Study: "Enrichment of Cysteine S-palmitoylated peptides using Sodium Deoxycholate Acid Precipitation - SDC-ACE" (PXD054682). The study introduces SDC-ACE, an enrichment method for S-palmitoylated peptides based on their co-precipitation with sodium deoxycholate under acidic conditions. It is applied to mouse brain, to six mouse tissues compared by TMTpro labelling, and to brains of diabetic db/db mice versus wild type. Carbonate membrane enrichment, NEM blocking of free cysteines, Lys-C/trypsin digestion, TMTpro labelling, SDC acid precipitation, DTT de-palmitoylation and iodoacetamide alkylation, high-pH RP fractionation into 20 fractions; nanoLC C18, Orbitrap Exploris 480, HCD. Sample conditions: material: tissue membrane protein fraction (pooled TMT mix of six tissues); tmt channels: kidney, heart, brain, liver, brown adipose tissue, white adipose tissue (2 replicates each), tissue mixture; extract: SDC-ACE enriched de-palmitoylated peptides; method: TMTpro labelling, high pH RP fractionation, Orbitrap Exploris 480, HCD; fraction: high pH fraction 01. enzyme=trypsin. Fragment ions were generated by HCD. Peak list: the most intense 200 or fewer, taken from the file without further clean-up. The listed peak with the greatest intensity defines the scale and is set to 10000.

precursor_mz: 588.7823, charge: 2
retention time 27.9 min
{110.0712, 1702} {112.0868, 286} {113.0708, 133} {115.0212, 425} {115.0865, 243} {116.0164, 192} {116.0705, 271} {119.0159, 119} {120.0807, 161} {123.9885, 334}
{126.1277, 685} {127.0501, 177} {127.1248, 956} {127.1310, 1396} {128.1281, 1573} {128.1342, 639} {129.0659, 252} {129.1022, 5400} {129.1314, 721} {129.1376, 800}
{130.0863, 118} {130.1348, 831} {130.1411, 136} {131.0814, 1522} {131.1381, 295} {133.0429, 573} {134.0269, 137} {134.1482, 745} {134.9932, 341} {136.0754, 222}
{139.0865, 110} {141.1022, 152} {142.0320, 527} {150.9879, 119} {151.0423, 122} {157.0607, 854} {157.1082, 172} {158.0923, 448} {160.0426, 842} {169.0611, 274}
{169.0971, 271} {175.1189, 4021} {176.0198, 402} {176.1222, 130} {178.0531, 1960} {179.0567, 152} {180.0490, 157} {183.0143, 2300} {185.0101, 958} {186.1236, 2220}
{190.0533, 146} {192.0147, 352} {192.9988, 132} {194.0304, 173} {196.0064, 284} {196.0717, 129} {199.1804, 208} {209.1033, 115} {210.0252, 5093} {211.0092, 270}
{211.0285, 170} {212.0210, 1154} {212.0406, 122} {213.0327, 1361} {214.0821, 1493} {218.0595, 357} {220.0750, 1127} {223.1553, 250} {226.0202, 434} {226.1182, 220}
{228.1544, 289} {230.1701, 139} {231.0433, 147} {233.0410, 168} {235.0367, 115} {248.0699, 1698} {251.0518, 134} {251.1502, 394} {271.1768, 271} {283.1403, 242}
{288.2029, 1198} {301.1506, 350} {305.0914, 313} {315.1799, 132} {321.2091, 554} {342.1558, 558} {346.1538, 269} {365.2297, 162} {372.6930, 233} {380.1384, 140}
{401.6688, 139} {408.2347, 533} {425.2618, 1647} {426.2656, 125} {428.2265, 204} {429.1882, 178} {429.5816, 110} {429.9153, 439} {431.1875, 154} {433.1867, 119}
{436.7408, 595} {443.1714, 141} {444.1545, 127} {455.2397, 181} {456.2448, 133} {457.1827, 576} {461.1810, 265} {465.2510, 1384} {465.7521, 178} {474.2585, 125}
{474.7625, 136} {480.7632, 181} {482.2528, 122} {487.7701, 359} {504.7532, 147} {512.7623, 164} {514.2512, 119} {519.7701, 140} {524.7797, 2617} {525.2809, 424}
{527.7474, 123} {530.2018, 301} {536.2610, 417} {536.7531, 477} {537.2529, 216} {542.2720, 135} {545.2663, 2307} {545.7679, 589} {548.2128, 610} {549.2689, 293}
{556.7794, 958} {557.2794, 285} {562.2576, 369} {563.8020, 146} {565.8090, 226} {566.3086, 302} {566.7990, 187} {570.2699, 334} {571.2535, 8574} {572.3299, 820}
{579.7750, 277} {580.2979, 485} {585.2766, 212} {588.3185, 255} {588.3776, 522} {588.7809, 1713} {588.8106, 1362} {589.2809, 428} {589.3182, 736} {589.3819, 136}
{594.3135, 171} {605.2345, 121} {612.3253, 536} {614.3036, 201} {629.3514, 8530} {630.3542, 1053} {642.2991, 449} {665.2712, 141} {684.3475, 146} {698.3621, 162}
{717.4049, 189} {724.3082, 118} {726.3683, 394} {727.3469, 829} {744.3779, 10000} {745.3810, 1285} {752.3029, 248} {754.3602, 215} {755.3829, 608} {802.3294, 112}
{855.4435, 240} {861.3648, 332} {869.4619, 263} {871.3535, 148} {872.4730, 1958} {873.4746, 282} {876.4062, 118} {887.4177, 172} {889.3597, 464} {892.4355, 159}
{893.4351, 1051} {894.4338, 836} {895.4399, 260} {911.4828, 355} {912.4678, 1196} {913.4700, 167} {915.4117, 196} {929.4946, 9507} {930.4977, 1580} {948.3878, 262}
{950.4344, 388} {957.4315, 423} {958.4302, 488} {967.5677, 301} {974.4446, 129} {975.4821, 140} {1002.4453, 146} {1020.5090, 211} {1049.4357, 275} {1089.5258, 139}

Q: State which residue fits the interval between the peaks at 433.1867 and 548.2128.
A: The gap is 115.0261, which matches aspartate (D), residue mass 115.0269.

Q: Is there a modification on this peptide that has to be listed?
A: Yes, namely carbamidomethylation on C2.

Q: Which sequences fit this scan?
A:
#1 SC(+57.02)GKDGFHIR	0.99

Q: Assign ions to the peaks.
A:
  175.1189 y1
  288.2029 y2
  425.2618 y3
  572.3299 y4
  629.3514 y5
  315.1799 y5²⁺
  744.3779 y6
  372.6930 y6²⁺
  872.4730 y7
  436.7408 y7²⁺
  929.4946 y8
  465.2510 y8²⁺
  1089.5258 y9
  545.2663 y9²⁺
  248.0699 b2
  305.0914 b3
  433.1867 b4
  548.2128 b5
  605.2345 b6
  752.3029 b7
  889.3597 b8
  1002.4453 b9
  157.1082 y1-H2O
  158.0923 y1-NH3
  271.1768 y2-NH3
  408.2347 y3-NH3
  612.3253 y5-NH3
  726.3683 y6-H2O
  727.3469 y6-NH3
  855.4435 y7-NH3
  428.2265 y7-NH3²⁺
  911.4828 y8-H2O
  912.4678 y8-NH3
  536.2610 y9-H2O²⁺
  536.7531 y9-NH3²⁺
  530.2018 b5-H2O
  871.3535 b8-H2O
  220.0750 a2
  724.3082 a7
  861.3648 a8
  974.4446 a9
  579.7750 parent-H2O²⁺
  588.7809 parent²⁺
  186.1236 internal-GK
  218.0595 internal-C(+57.02)G
  223.1553 internal-HI-CO
  251.1502 internal-HI
  301.1506 internal-GKD
  342.1558 internal-GFH
  346.1538 internal-C(+57.02)GK
  455.2397 internal-GFHI
  457.1827 internal-DGFH
  461.1810 internal-C(+57.02)GKD
  110.0712 imm. H
  112.0868 imm. R-NH3
  120.0807 imm. F
  133.0429 imm. C(cam)
  176.1222 y1+i
  426.2656 y3+i
  465.7521 y8²⁺+i
  537.2529 y9-NH3²⁺+i
  545.7679 y9²⁺+i
  589.2809 parent²⁺+i
  630.3542 y5+i
  745.3810 y6+i
  873.4746 y7+i
  913.4700 y8-NH3+i
  930.4977 y8+i